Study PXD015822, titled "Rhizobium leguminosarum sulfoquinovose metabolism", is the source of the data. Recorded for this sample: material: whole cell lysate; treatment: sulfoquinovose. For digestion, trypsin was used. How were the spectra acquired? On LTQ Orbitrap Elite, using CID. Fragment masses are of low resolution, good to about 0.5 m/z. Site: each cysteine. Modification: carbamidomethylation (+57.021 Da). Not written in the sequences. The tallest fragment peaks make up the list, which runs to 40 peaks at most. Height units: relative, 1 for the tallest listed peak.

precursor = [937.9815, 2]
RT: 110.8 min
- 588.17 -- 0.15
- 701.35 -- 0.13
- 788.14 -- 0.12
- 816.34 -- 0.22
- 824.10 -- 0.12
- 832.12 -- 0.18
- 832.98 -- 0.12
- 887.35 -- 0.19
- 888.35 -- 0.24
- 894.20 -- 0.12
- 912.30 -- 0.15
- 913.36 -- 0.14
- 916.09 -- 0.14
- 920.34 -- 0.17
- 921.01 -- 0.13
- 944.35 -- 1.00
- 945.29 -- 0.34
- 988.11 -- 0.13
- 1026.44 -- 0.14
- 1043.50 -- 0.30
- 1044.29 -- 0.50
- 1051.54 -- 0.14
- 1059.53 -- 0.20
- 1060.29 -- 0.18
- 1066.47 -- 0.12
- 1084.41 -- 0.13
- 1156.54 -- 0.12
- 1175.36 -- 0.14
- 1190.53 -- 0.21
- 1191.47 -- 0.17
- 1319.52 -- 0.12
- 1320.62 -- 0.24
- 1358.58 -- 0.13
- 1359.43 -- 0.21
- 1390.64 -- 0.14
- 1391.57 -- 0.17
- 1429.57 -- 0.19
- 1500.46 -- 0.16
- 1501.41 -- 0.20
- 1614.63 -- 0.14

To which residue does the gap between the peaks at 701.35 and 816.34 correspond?
The residue matching the gap of 114.99 is aspartate (D), residue mass 115.03.

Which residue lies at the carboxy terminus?
Arginine, written R.

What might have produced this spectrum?
AADQVAEFVGADIAAALSR (confident, 99%)

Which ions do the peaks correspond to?
588.17 y6+; 701.35 y7+; 816.34 y8+; 887.35 y9+; 944.35 y10+; 945.29 y10+ 13C; 1026.44 y11-NH3+; 1043.50 y11+; 1059.53 b11+; 1190.53 y12+; 1191.47 y12+ 13C; 1319.52 y13+; 1358.58 b14+; 1390.64 y14+; 1429.57 b15+

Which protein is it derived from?
LPS-assembly lipoprotein (A4A59_07480, A0A154IRF2, Rhizobium leguminosarum), residues 155 to 173; number of other genes with the same peptide: 12.

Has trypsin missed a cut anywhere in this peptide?
There are none.